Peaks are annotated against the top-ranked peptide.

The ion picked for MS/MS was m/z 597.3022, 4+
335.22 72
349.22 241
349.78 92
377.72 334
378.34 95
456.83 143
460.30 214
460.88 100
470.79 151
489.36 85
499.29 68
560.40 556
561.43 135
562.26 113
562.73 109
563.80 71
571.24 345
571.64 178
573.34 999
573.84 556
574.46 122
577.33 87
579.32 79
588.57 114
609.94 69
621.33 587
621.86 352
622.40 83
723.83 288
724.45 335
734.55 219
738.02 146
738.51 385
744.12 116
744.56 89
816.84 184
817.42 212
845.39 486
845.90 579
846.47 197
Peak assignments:
349.22: b4^2+
377.72: b5^2+
460.30: y8^2+
470.79: b6^2+
489.36: b2
499.29: b7^2+
560.40: b3
561.43: b3 M+1
573.34: y10^2+
609.94: y16^3+
621.33: b9^2+
723.83: y13^2+
734.55: b11^2+
816.84: y14^2+
845.39: y15^2+
Rank 1: [TMTpro]-ALAHGWGEDPEAASRPFDR
Conf.: 0.99
Mods: a TMTpro tag on the N-terminus | Elemental formula: C99[13C]7H157N29[15N]2O32 | Intensity explained: 49% | Bonds covered: 8 of 18 | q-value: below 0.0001 | Protein match: 3-oxoacyl-[acyl-carrier-protein] synthase 2 (KY5_6718, A0A291QJQ2) | Protein's organism: Streptomyces formicae

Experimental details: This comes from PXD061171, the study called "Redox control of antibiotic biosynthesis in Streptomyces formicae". Sampled organism(s): Streptomyces formicae. Conditions of this sample: material: whole-cell biomass; medium: SFM agar; time: 5 days growth. Enzyme used for proteolysis: trypsin. Peptides were fragmented with CID and the spectra were recorded on Orbitrap Eclipse. The fragment scans are low resolution (about ±0.5 m/z).